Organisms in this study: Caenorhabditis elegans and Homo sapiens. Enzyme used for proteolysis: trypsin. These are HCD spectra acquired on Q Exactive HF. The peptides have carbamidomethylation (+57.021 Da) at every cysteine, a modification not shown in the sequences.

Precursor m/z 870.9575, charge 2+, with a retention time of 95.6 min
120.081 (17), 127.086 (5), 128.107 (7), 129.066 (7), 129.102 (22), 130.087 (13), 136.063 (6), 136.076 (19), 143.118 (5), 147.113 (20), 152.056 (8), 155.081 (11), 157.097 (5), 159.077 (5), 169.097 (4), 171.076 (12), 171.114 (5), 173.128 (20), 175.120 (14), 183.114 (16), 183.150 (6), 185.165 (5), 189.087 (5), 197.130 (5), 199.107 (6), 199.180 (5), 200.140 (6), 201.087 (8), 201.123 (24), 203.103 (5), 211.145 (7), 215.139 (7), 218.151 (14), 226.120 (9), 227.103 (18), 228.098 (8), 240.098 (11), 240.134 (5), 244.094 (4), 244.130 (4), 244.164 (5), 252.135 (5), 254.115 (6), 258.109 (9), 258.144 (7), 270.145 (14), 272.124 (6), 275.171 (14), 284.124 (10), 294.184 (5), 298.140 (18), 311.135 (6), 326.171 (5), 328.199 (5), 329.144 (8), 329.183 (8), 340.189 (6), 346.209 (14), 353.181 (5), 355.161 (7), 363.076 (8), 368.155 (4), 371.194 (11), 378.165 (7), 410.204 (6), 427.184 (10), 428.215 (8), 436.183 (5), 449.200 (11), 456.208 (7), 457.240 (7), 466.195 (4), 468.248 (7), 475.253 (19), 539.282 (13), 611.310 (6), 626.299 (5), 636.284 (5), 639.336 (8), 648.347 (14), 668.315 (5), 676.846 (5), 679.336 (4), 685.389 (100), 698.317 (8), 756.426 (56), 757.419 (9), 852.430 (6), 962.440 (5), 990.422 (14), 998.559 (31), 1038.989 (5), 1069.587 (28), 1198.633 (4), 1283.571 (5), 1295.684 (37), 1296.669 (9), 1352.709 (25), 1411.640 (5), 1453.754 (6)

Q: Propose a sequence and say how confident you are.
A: VTSTGPEAELAPIEQAK - 99%

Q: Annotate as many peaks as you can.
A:
* 147.113 = y1+
* 218.151 = y2+
* 346.209 = y3+
* 475.253 = y4+
* 685.389 = y6+
* 756.426 = y7+
* 998.559 = y9+
* 1069.587 = y10+
* 1198.633 = y11+
* 1295.684 = y12+
* 648.347 = y12++
* 1352.709 = y13+
* 1453.754 = y14+
* 201.123 = b2+
* 129.102 = y1-H2O+
* 130.087 = y1-NH3+
* 200.140 = y2-H2O+
* 328.199 = y3-H2O+
* 329.183 = y3-NH3+
* 457.240 = y4-H2O+
* 639.336 = y12-H2O++
* 183.114 = b2-H2O+
* 270.145 = b3-H2O+
* 371.194 = b4-H2O+
* 428.215 = b5-H2O+
* 173.128 = a2+
* 127.086 = int(GP-CO)
* 155.081 = int(GP)
* 159.077 = int(TG)
* 169.097 = int(AP)
* 171.076 = int(TS-H2O)
* 183.150 = int(PI-CO)
* 189.087 = int(TS)
* 199.107 = int(PE-CO)
* 201.087 = int(EA)
* 211.145 = int(PI)
* 227.103 = int(PE)
* 240.098 = int(EQ-H2O)
* 258.109 = int(EQ)
* 284.124 = int(GPE)
* 298.140 = int(PEA)
* 311.135 = int(EQA-H2O)
* 329.144 = int(EQA)
* 340.189 = int(PIE)
* 355.161 = int(GPEA)
* 427.184 = int(PEAE)
* 468.248 = int(PIEQ)
* 539.282 = int(PIEQA)

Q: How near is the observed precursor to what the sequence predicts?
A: Theoretical m/z = 870.9543, thus error = +3.6 ppm.

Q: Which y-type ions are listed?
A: y1, y2, y3, y4, y6, y7, y9, y10, y11, y12, y13 and y14.

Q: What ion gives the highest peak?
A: The ion observed at m/z 685.389 is y6+. It represents the last 6 residues (PIEQAK), charge 1+.

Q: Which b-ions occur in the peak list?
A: b2.